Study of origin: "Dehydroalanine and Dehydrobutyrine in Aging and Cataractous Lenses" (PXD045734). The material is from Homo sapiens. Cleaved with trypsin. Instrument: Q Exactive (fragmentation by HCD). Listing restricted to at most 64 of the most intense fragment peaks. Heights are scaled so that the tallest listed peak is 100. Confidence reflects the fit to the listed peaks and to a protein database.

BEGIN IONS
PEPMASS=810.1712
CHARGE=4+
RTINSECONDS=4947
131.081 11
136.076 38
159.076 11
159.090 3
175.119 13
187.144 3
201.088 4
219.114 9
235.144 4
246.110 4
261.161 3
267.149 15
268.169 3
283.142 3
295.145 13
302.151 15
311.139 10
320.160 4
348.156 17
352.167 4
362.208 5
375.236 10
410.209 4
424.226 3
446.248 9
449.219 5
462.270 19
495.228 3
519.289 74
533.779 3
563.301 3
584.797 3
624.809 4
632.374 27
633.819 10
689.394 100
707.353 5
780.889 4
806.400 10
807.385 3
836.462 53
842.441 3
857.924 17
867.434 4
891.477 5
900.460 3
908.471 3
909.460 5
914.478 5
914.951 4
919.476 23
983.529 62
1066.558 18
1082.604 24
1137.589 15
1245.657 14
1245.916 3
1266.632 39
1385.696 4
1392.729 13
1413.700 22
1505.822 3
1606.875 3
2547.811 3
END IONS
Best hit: SASFWRAIFAEFFATLFYVFFGLGSSLR
Match confidence: very high
Modified residues: none; Mass error: +2.1 ppm; Cleavages seen: 22 of 27; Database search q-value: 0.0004; Species: Homo sapiens; Measured neutral mass: 3236.656 Da
Peak labels: {"a(2)": 131.081, "imm. Y": 136.076, "b(2)": 159.076, "imm. W": 159.090, "y(1)": 175.119, "internal AE": 201.088, "internal FA": 219.114, "b(3)": 246.110, "internal IF": 261.161, "internal FF-28": 267.149, "internal FY-28": 283.142, "internal FF": 295.145, "internal FAT-18": 302.151, "internal FY": 311.139, "internal FAT": 320.160, "internal FAE": 348.156, "internal FFG": 352.167, "internal TLF": 362.208, "y(3)": 375.236, "internal FYV": 410.209, "internal LFY": 424.226, "y(4)": 462.270, "internal FAEF": 495.228, "y(5)": 519.289, "b(9)(2+)": 533.779, "b(11)-18(2+)": 624.809, "y(6)": 632.374, "b(11)(2+)": 633.819, "y(7)": 689.394, "b(12)(2+)": 707.353, "b(13)(2+)": 780.889, "b(7)": 806.400, "y(8)": 836.462, "b(15)-18(2+)": 857.924, "b(16)-18(2+)": 914.478, "b(16)-17(2+)": 914.951, "b(8)": 919.476, "y(9)": 983.529, "b(9)": 1066.558, "y(10)": 1082.604, "b(10)": 1137.589, "y(11)": 1245.657, "b(11)": 1266.632, "a(12)": 1385.696, "y(12)": 1392.729, "b(12)": 1413.700, "y(13)": 1505.822, "y(14)": 1606.875}